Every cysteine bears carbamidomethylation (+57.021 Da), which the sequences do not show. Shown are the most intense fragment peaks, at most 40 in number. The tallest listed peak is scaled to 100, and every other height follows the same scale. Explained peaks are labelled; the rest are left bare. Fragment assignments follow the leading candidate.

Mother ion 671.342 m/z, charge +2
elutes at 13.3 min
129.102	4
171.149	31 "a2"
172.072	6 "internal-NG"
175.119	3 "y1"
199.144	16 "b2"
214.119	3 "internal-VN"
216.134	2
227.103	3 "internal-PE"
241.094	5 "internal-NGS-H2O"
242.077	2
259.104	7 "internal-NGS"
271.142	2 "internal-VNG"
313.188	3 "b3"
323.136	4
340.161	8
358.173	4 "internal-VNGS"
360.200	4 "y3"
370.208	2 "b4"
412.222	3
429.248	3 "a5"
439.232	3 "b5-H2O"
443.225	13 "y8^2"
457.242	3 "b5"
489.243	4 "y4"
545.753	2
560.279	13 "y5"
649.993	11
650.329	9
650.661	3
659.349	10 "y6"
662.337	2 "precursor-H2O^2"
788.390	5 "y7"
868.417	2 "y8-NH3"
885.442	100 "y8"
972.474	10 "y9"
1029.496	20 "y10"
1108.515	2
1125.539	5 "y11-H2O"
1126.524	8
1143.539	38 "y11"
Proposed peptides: {"VVNGSPEVAENAR": "firm"}
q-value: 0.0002 | Protein match: Stringent starvation protein A (VC_0576, Q9KUE5) | Taxon: Vibrio cholerae | Neutral mass: 1340.669 Da

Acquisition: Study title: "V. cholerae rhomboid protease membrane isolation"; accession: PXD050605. The sample under study is from Vibrio cholerae O1 biovar El Tor str. N16961. Sample conditions: strain: N16961; material: membrane fraction; fraction: gel band 10. Protein cleavage by trypsin. These spectra were measured on Orbitrap Fusion Lumos.